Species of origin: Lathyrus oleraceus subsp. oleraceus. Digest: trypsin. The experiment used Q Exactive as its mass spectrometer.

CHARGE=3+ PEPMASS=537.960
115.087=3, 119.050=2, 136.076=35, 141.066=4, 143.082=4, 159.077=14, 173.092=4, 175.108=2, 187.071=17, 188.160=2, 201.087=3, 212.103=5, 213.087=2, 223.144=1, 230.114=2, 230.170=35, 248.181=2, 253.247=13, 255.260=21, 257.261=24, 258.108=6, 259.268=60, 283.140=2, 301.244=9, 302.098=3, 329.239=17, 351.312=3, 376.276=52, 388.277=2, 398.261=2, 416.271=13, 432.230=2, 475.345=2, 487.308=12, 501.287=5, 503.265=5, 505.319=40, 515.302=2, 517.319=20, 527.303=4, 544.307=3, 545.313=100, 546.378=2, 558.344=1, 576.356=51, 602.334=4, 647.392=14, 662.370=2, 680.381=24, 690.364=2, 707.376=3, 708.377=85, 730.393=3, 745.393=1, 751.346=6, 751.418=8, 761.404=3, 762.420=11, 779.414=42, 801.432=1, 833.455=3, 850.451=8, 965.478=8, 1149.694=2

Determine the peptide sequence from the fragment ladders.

With m/z 537.960 and charge 3+, the precursor has a neutral mass of 1610.858 Da.

Series: y; read from: C-terminus; start: water plus a proton (19.018):
y1 376.276: +357.258 = K(+229.16)
y2 505.319: +129.043 = E
y3 576.356: +71.037 = A
y4 647.392: +71.036 = A
y5 762.420: +115.028 = a gap consistent with D
y6 833.455: +71.035 = A
The last y ion falls 778.41 short of MH+, which corresponds to a gap of unknown composition

Series: b; read from: N-terminus; start: a proton (1.007):
b1 329.239: +328.232 = V with the terminal +229.16
b2 416.271: +87.032 = S
b3 545.313: +129.042 = E
b4 708.377: +163.064 = Y
b5 779.414: +71.037 = A
b6 850.451: +71.037 = A
b7 965.478: +115.027 = a gap consistent with D

Reading, N- to C-terminus: (tmt)-VSEYAA(115.027 Da)AAEK(tmt) (unresolved stretches are given as masses).

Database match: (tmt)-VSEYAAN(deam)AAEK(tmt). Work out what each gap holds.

115.027 Da is N(deam), whose residues add up to 115.027.
The peptide's calculated mass is 1610.856 Da.

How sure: 99%
Ions assigned:
m/z 115.087: internal AA-CO
m/z 136.076: Imm-Y
m/z 143.082: internal AA
m/z 159.077: internal AN(deam)-CO
m/z 173.092: internal AE-CO
m/z 187.071: internal AN(deam)
m/z 201.087: internal AE
m/z 230.170: cleaved tag
m/z 258.108: internal AAN(deam)
m/z 301.244: a1
m/z 329.239: b1
m/z 376.276: y1
m/z 388.277: a2
m/z 398.261: b2-H2O
m/z 416.271: b2
m/z 487.308: y2-H2O
m/z 505.319: y2
m/z 517.319: a3
m/z 527.303: b3-H2O
m/z 545.313: b3
m/z 558.344: y3-H2O
m/z 576.356: y3
m/z 647.392: y4
m/z 680.381: a4
m/z 690.364: b4-H2O
m/z 708.377: b4
m/z 745.393: y5-NH3
m/z 751.418: a5
m/z 761.404: b5-H2O
m/z 762.420: y5
m/z 779.414: b5
m/z 833.455: y6
m/z 850.451: b6
m/z 965.478: b7